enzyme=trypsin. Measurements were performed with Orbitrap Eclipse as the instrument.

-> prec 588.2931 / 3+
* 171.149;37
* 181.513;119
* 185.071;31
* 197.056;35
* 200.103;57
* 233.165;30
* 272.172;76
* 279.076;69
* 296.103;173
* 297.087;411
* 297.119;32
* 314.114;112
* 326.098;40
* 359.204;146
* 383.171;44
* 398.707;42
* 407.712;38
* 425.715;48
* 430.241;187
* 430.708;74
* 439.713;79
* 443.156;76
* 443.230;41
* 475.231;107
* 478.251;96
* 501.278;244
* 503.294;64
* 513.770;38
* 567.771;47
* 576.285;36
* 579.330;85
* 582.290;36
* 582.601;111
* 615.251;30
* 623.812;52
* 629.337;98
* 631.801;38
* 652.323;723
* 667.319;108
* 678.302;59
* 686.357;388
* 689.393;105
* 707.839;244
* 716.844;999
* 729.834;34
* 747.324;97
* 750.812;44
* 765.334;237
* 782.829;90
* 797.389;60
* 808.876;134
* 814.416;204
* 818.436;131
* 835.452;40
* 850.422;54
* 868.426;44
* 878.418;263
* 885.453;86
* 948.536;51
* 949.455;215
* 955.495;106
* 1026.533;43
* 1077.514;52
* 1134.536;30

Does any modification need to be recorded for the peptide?
None to report.

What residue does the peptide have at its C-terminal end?
Arginine (R).

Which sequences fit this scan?
* RQMFDSLAQGQAASPR, probability 99%

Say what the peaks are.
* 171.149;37 ?
* 181.513;119 ?
* 185.071;31 ?
* 197.056;35 ?
* 200.103;57 AQ internal
* 233.165;30 ?
* 272.172;76 y2
* 279.076;69 ?
* 296.103;173 ?
* 297.087;411 ?
* 297.119;32 ?
* 314.114;112 ?
* 326.098;40 ?
* 359.204;146 y3
* 383.171;44 b6++
* 398.707;42 y8-H2O++
* 407.712;38 y8++
* 425.715;48 ?
* 430.241;187 y4
* 430.708;74 b7-H2O++
* 439.713;79 b7++
* 443.156;76 ?
* 443.230;41 y9++
* 475.231;107 b8++
* 478.251;96 ?
* 501.278;244 y5
* 503.294;64 ?
* 513.770;38 ?
* 567.771;47 b10++
* 576.285;36 ?
* 579.330;85 ?
* 582.290;36 precursor-H2O+++
* 582.601;111 ?
* 615.251;30 ?
* 623.812;52 ?
* 629.337;98 y6
* 631.801;38 b11++
* 652.323;723 ?
* 667.319;108 b12++
* 678.302;59 b5
* 686.357;388 y7
* 689.393;105 ?
* 707.839;244 ?
* 716.844;999 ?
* 729.834;34 ?
* 747.324;97 b6-H2O
* 750.812;44 ?
* 765.334;237 b6
* 782.829;90 ?
* 797.389;60 y8-NH3
* 808.876;134 ?
* 814.416;204 y8
* 818.436;131 ?
* 835.452;40 ?
* 850.422;54 a7
* 868.426;44 y9-NH3
* 878.418;263 b7
* 885.453;86 y9
* 948.536;51 ?
* 949.455;215 b8
* 955.495;106 ?
* 1026.533;43 ?
* 1077.514;52 b9
* 1134.536;30 b10

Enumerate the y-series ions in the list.
y2, y3, y4, y5, y6, y7, y8 and y9.

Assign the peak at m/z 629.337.
Identity of m/z 629.337: y6 - the last 6 residues (QAASPR), charge 1+.